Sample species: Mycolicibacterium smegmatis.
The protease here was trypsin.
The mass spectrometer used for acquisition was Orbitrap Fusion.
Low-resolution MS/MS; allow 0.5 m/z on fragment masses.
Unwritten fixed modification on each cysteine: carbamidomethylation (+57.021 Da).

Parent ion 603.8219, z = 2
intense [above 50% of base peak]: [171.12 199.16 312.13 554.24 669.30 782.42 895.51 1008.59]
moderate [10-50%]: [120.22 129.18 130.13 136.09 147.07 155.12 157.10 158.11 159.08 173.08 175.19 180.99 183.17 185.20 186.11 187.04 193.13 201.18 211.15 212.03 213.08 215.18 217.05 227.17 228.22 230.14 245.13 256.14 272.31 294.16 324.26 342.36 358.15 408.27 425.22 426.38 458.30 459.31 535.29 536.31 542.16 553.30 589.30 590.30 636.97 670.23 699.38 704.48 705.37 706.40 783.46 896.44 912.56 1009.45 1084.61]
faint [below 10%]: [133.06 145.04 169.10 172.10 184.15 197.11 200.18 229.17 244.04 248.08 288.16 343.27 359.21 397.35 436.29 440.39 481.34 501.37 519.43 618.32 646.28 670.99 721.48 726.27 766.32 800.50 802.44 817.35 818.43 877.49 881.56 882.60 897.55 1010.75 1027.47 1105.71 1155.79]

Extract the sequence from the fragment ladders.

The precursor, m/z 603.8219 with charge state 2+, has neutral mass 1205.629 Da.

y fragments, read from the C-terminus, starting with one water and one proton (19.018):
y1 175.19: +156.17 = R
y3 425.22: +250.03 = possibly H + L/I, or S + Y (order not shown)
y4 554.24: +129.02 = E
y5 669.30: +115.06 = D
y6 782.42: +113.12 = L/I
y7 895.51: +113.09 = L/I
y8 1008.59: +113.08 = L/I
y9 1105.71: +97.12 = P
Interval from the last y ion to the full peptide (MH+): 100.93 = T

b-ion series, N-terminus onward, starting at 1.007 (a proton):
b2 199.16: +198.15 = possibly P + T, or V + V (order not shown)
b3 312.13: +112.97 = L/I

Putting the steps together: TPLLLDE{250.03}R. This is not a full sequence. Each L may be isoleucine.

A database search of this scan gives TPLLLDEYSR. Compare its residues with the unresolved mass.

YS weighs 250.095, for the gap of 250.03.
The peptide's calculated mass is 1205.629 Da.

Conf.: near certain, 99%
Fragment matches:
136.09 → immonium Y
157.10 → y1-18
158.11 → y1-17
171.12 → a2
175.19 → y1
199.16 → b2
245.13 → y2-17
294.16 → b3-18
312.13 → b3
397.35 → a4
425.22 → y3
426.38 → y3 M+1
553.30 → y9^2
554.24 → y4
669.30 → y5
670.23 → y5 M+1
782.42 → y6
783.46 → y6 M+1
877.49 → y7-18
895.51 → y7
896.44 → y7 M+1
1008.59 → y8
1009.45 → y8 M+1
1105.71 → y9